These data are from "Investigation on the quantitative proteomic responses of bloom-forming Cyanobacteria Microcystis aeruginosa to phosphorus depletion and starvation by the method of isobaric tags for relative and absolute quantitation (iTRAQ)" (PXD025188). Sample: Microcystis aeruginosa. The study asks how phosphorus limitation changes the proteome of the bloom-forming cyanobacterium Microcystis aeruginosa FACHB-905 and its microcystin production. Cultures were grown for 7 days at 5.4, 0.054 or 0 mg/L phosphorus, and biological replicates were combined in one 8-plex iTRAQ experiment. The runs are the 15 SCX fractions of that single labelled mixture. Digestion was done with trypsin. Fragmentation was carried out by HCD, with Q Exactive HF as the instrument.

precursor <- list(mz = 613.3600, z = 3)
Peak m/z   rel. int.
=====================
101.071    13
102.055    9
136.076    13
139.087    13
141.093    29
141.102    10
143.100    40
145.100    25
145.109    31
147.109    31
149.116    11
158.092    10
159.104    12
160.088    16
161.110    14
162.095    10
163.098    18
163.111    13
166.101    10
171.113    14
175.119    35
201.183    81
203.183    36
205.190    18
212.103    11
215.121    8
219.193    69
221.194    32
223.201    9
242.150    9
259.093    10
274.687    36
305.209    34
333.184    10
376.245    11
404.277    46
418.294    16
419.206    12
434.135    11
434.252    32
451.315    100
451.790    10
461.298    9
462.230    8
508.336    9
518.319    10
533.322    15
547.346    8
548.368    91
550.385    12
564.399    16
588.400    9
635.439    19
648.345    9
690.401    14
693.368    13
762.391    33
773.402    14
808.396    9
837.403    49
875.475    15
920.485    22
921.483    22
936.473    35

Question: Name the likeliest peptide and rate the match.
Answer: (itraq8)-VGGM(ox)GDVIGALPK(itraq8)
Confidence: confident, 99%

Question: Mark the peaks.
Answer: y1 at 451.315 | y2 at 548.368 | b6 at 837.403 | b1 at 404.277 | y2²⁺ at 274.687 | b7 at 936.473 | tag ion at 305.209 | b6-CH4SO at 773.402 | b3 at 518.319 | int. IGA at 242.150 | b2 at 461.298

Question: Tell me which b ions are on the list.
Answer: b1, b2, b3, b6 and b7.